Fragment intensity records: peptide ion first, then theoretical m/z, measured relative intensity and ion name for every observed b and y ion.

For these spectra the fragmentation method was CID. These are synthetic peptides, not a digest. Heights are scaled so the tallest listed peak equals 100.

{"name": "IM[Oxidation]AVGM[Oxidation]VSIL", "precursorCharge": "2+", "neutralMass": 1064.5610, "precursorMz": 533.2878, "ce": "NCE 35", "msms": [[245.186, 28, "y2"], [261.127, 11, "b2"], [332.218, 22, "y3"], [431.286, 56, "y4"], [488.254, 17, "b5"], [635.343, 44, "y6"], [734.412, 67, "y7"], [805.449, 11, "y8"], [821.390, 56, "b8"], [934.474, 100, "b9"], [952.484, 6, "y9"]]}

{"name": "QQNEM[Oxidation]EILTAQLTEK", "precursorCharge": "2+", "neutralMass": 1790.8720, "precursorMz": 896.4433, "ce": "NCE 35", "msms": [[377.203, 18, "y3"], [490.287, 23, "y4"], [618.346, 38, "y5"], [647.245, 3, "b5"], [689.383, 54, "y6"], [768.385, 8, "y13(2+)"], [776.288, 3, "b6"], [790.430, 100, "y7"], [832.414, 5, "y14(2+)"], [889.372, 5, "b7"], [903.515, 64, "y8"], [1002.456, 10, "b8"], [1016.599, 33, "y9"], [1103.504, 5, "b9"], [1145.641, 33, "y10"], [1174.541, 5, "b10"], [1292.677, 28, "y11"], [1302.599, 5, "b11"], [1415.683, 5, "b12"], [1421.719, 8, "y12"], [1535.762, 18, "y13"], [1645.774, 3, "b14"]]}

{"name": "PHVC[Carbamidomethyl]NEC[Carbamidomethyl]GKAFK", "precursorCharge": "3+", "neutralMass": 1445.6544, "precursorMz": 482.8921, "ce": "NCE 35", "msms": [[147.113, 4, "y1"], [167.597, 1, "b3(2+)"], [235.119, 36, "b2"], [247.160, 2, "y4(2+)"], [275.671, 4, "y5(2+)"], [294.181, 5, "y2"], [304.634, 2, "b5(2+)"], [334.187, 5, "b3"], [355.686, 11, "y6(2+)"], [365.218, 11, "y3"], [369.155, 9, "b6(2+)"], [420.208, 6, "y7(2+)"], [449.171, 7, "b7(2+)"], [477.229, 82, "y8(2+)"], [493.313, 4, "y4"], [494.218, 5, "b4"], [541.729, 7, "b9(2+)"], [550.335, 15, "y5"], [557.244, 25, "y9(2+)"], [577.247, 11, "b10(2+)"], [606.779, 100, "y10(2+)"], [608.261, 29, "b5"], [650.782, 24, "b11(2+)"], [675.308, 28, "y11(2+)"], [710.365, 12, "y6"], [737.304, 9, "b6"], [839.408, 2, "y7"], [897.334, 2, "b7"], [953.451, 2, "y8"], [954.356, 3, "b8"]]}

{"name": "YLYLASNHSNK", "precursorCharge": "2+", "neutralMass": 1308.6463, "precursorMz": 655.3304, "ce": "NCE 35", "msms": [[261.156, 4, "y2"], [277.155, 33, "b2"], [348.188, 14, "y3"], [379.183, 4, "y7(2+)"], [435.725, 4, "y8(2+)"], [440.218, 44, "b3"], [485.247, 8, "y4"], [517.257, 90, "y9(2+)"], [525.256, 10, "b9(2+)"], [553.302, 10, "b4"], [573.799, 16, "y10(2+)"], [582.278, 5, "b10(2+)"], [599.290, 11, "y5"], [624.339, 13, "b5"], [686.322, 58, "y6"], [711.371, 2, "b6"], [757.359, 100, "y7"], [825.414, 2, "b7"], [870.443, 65, "y8"], [962.473, 14, "b8"], [1033.506, 66, "y9"], [1049.505, 8, "b9"], [1146.590, 2, "y10"], [1163.548, 7, "b10"]]}